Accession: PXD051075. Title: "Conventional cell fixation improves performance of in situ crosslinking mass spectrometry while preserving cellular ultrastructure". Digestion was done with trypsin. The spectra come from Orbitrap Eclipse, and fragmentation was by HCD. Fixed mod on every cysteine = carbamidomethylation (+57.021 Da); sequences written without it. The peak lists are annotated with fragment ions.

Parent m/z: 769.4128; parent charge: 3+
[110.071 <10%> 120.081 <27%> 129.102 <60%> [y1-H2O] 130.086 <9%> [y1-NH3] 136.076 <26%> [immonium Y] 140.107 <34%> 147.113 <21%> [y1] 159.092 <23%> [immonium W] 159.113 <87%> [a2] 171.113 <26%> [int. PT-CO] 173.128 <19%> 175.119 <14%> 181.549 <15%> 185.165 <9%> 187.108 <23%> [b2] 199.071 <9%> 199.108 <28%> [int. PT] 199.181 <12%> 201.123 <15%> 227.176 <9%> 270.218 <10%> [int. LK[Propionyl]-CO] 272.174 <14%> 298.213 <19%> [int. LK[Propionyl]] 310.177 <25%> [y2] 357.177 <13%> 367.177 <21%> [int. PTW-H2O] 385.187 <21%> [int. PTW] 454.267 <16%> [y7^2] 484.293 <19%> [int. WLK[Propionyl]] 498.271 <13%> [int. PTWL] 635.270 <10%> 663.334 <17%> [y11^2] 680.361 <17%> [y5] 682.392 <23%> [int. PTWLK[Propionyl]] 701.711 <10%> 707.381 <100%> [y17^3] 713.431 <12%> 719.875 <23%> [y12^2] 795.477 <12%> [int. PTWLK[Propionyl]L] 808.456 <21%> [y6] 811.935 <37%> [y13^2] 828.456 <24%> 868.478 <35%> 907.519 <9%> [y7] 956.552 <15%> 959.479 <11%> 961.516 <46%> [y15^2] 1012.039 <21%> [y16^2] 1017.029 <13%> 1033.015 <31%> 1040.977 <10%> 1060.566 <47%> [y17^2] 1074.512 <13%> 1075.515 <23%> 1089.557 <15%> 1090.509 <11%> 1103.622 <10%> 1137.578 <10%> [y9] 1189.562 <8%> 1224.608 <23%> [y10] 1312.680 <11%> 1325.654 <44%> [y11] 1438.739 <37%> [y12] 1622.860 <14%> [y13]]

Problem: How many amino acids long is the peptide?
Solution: 19 amino acid residues.

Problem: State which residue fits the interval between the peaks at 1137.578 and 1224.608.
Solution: It works out to 87.030, which fits serine (S) (residue mass 87.032).

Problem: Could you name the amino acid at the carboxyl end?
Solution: K = lysine.

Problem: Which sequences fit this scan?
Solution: SVPTWLK[Propionyl]LTSDDVKEQIYK (90%)